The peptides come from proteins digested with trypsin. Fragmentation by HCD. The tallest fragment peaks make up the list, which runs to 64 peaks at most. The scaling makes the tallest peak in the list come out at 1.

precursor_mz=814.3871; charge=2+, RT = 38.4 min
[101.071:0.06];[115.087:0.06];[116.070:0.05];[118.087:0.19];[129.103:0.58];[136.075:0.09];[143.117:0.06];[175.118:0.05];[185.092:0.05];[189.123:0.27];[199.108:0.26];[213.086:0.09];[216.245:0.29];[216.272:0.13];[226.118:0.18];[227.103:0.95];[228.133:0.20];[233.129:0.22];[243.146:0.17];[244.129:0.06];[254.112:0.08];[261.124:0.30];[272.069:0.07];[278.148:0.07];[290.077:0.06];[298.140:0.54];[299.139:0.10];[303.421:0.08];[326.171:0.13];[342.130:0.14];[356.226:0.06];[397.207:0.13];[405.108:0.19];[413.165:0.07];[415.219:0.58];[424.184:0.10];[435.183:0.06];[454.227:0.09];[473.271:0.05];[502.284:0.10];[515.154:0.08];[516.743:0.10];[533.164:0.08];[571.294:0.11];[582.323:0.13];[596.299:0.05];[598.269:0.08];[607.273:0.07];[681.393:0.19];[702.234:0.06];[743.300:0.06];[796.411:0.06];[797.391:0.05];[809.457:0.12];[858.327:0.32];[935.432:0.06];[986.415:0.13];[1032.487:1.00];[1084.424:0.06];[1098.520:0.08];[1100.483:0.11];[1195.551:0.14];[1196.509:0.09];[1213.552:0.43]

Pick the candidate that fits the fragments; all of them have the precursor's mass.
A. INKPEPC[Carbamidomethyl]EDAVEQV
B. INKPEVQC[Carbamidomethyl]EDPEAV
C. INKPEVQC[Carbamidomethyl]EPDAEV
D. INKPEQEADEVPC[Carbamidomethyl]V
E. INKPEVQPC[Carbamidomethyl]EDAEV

Chosen: B (INKPEVQC[Carbamidomethyl]EDPEAV). Count the b and y ions that match: 4 for A, 11 for B, 7 for C, 4 for D and 6 for E.

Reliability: high
Fragment ions: 118.09 is y1, 189.12 is y2, 415.22 is y4, 228.13 is b2, 356.23 is b3, 582.32 is b5, 681.39 is b6, 809.46 is b7, 1098.52 is b9, 1213.55 is b10, 607.27 is b10++, 397.21 is y4-H2O, 1195.55 is b10-H2O, 1196.51 is b10-NH3, 598.27 is b10-H2O++, 298.14 is int PEA, 326.17 is int PEV, 342.13 is int EDP, 405.11 is int C[Carbamidomethyl]ED, 413.17 is int DPEA, 454.23 is int PEVQ, 533.16 is int QC[Carbamidomethyl]ED, 743.30 is int PEVQC[Carbamidomethyl]E, 101.07 is Q immonium